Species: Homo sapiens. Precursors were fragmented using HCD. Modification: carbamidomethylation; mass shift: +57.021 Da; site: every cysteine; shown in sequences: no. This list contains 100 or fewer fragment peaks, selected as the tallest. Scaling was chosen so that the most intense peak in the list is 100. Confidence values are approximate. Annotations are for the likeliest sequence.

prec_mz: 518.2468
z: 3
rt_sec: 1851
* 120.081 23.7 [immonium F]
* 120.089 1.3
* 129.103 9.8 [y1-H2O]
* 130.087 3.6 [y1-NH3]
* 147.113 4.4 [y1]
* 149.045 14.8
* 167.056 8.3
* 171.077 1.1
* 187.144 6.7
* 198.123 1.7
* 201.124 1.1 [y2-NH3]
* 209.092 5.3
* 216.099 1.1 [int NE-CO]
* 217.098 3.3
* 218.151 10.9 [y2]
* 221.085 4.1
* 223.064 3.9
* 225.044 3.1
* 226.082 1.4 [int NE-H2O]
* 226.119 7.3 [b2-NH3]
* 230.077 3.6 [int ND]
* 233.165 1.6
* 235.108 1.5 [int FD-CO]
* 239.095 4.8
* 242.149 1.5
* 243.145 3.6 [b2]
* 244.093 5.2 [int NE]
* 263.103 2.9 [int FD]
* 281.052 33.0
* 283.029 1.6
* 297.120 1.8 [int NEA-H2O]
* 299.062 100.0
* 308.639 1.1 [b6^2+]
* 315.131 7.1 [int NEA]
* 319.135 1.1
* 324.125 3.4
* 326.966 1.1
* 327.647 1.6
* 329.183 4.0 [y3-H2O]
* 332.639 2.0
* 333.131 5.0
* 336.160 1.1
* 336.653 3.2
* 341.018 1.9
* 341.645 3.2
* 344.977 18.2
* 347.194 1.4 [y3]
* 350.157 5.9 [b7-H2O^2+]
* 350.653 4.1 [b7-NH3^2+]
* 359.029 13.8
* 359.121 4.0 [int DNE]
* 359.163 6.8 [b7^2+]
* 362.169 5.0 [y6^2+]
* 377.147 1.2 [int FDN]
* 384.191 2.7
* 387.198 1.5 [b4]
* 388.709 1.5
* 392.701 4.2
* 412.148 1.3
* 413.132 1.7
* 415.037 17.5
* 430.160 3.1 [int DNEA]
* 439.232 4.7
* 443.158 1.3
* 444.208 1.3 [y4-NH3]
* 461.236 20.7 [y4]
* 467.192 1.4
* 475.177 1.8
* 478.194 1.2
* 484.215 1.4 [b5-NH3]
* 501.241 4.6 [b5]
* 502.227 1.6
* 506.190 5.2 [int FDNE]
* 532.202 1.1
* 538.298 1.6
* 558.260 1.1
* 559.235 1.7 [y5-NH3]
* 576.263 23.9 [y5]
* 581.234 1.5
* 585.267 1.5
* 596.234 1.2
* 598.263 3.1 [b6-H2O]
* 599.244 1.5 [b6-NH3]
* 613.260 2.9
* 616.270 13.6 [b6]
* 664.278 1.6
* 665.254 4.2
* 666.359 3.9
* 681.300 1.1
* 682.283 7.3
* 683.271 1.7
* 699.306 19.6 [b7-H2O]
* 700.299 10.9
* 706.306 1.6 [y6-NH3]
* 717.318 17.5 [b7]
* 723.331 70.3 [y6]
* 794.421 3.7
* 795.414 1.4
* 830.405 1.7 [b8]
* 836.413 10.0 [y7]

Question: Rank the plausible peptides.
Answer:
1. NKGSNDTIFDNEAK, probability 0.99

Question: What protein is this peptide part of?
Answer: Cytoplasmic phosphatidylinositol transfer protein 1 (PITPNC1, Q9UKF7), residues 116 to 129.

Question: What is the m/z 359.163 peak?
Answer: The ion observed at m/z 359.163 is b7^2+. It represents the first 7 residues (NKGSNDT), charge 2+.

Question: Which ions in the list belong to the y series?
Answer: y1, y2, y3, y4, y5, y6 and y7.

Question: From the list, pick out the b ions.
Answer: b2, b4, b5, b6, b7 and b8.